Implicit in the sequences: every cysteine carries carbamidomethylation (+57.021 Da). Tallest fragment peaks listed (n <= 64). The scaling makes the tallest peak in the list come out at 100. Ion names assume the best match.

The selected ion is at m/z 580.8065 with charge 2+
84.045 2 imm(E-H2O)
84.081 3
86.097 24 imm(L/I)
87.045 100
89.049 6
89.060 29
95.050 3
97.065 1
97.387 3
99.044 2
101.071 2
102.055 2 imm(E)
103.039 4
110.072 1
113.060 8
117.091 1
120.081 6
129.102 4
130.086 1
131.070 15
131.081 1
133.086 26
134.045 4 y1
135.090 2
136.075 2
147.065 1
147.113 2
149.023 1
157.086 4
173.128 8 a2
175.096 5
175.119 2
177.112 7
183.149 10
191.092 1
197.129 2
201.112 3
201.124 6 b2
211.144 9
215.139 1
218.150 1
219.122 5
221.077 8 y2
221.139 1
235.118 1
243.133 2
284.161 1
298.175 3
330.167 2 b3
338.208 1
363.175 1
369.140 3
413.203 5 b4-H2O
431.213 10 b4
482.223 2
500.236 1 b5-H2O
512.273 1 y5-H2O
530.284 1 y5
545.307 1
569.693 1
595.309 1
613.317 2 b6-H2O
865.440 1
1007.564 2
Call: SLETSLVPLSD
P(correct): 90%
Mods: none | Chemical formula: C50H85N11O20 | Matched intensity: 20% | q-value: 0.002 | Organism: Homo sapiens | Neutral mass: 1159.598 Da | Stretches of unproven order: S1-L2, S5-L6, V7-L9

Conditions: Species: Homo sapiens. Sample details: material: liver tissue; extract: insoluble fraction (RIPA pellet re-extraction). Cleaved with trypsin. MS/MS on Q Exactive Plus, fragmentation by HCD.